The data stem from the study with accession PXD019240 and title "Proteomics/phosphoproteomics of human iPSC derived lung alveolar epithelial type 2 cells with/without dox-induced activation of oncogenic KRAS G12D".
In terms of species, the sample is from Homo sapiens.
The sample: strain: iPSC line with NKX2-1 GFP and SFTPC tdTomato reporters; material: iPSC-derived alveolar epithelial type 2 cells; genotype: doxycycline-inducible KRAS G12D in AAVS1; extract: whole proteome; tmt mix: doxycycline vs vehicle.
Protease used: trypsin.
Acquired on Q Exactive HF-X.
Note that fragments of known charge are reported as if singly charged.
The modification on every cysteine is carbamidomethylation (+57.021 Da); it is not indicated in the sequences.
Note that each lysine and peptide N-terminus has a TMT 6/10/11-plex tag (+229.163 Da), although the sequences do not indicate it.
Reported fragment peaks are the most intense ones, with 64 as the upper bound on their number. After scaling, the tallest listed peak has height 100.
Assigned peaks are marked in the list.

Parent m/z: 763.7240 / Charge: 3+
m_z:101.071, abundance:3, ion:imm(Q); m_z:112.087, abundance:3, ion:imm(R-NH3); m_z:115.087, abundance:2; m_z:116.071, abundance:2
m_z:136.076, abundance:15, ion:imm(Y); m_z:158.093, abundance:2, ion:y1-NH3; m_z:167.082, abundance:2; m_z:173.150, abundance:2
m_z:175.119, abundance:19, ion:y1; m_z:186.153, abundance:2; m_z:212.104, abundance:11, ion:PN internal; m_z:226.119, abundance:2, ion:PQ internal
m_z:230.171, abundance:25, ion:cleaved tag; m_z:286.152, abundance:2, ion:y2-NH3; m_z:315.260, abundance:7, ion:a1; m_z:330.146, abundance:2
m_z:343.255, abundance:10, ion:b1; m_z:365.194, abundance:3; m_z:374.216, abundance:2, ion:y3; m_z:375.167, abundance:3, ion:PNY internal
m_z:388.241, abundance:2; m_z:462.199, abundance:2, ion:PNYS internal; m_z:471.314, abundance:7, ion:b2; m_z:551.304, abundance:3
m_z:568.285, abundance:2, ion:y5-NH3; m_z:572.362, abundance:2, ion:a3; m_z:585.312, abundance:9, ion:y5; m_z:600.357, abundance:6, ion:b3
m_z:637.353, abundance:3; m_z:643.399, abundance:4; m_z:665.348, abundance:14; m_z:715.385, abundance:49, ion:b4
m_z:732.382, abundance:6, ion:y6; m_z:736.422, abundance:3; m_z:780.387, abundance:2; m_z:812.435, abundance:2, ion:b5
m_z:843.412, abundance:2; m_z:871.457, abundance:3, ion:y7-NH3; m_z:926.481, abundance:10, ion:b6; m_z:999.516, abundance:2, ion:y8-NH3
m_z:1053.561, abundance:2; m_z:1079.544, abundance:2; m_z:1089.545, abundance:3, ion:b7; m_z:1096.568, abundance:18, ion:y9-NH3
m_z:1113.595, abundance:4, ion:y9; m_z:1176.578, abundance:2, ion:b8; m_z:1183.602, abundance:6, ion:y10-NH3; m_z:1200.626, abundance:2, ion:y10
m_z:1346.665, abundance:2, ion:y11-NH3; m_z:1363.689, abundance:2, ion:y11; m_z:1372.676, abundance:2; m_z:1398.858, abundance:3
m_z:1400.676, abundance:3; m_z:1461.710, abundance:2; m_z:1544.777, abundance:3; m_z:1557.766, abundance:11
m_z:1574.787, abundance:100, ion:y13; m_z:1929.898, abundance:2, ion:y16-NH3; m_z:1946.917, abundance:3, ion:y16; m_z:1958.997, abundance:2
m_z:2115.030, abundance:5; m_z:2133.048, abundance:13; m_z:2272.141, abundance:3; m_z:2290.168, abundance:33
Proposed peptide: LQEDPNYSPQRFPNAQR
Estimated confidence: firm
PTMs: only the fixed ones; Precursor mass error: +0.0 ppm; Protein match: Large proline-rich protein BAG6 (BAG6, P46379); Organism: Homo sapiens; Observed mass: 2288.150 Da; Residues whose order the peaks leave open: P9-R11, P13-N14, A15-Q16